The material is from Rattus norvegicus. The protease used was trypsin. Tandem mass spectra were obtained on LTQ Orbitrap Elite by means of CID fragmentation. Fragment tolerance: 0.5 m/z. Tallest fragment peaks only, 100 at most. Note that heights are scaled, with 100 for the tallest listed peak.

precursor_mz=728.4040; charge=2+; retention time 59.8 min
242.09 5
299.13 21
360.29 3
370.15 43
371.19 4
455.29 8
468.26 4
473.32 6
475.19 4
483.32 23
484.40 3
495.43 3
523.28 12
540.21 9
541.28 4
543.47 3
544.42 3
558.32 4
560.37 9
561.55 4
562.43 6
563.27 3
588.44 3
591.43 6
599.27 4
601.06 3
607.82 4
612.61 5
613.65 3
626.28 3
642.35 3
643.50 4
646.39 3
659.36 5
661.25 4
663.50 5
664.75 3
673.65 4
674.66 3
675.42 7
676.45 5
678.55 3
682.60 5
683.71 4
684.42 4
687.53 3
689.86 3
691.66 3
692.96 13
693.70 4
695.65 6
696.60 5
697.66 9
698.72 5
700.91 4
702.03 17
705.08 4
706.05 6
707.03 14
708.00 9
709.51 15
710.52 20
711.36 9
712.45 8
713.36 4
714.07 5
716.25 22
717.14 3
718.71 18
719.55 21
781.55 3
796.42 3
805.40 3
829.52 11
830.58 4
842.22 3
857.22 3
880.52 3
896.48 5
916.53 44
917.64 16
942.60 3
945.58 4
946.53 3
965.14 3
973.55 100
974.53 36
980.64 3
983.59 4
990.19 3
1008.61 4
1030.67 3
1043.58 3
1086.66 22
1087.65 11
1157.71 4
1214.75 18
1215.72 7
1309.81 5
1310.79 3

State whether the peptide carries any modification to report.
Yes, the peptide carries carbamidomethylation on the N-terminus and carbamidomethylation on C8.

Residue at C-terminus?
K = lysine.

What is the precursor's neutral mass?
Computed: 1454.793 Da. Method: (m/z − 1.00728) × 2.

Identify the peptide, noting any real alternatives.
(+57.02)-IAGAIGPC(+57.02)VSLNVK (prob. 90%)

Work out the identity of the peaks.
242.09 = b2, 299.13 = b3, 360.29 = y3, 370.15 = b4, 371.19 = b4+i, 473.32 = y4, 483.32 = b5, 484.40 = b5+i, 523.28 = b6-NH3, 540.21 = b6, 541.28 = b6+i, 560.37 = y5, 561.55 = y5+i, 659.36 = y6, 719.55 = parent-H2O(2+), 896.48 = b9, 916.53 = y8, 917.64 = y8+i, 973.55 = y9, 974.53 = y9+i, 983.59 = b10, 1086.66 = y10, 1087.65 = y10+i, 1157.71 = y11, 1214.75 = y12, 1215.72 = y12+i, 1309.81 = b13, 1310.79 = b13+i

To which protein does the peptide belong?
Protein transport protein SEC23 (Sec23b, A0A8I5ZKS5), residues 418 to 431; the same sequence is also encoded elsewhere (other genes: 1).

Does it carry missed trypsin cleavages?
No missed cleavages.